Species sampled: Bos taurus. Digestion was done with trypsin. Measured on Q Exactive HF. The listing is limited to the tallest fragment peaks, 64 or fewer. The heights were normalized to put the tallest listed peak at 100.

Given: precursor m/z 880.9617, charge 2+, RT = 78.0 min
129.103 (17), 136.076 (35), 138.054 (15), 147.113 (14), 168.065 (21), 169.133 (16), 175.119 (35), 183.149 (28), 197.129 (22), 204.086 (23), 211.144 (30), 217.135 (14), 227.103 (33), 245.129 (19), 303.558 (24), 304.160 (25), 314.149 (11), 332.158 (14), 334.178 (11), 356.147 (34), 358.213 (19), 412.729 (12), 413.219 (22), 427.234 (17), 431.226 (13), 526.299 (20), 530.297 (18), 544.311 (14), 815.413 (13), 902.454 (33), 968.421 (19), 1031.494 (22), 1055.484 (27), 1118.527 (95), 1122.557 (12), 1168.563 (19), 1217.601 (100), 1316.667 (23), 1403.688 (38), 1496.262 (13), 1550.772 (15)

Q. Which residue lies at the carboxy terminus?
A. Arginine (R).

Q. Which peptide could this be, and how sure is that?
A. {"LPFSVVSEDDLAALER": "strong"}

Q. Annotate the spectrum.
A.
175.119 y1
183.149 a2
211.144 b2
217.135 int PF-CO
245.129 int PF
304.160 y2
314.149 int PFS-H2O
332.158 int PFS
334.178 int FSV
358.213 b3
427.234 b4-H2O
431.226 int PFSV
526.299 b5-H2O
530.297 int PFSVV
544.311 b5
815.413 y15-H2O(2+)
902.454 y8
1031.494 y9
1118.527 y10
1217.601 y11
1316.667 y12
1403.688 y13
1550.772 y14

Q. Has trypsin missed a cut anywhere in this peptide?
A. No, none.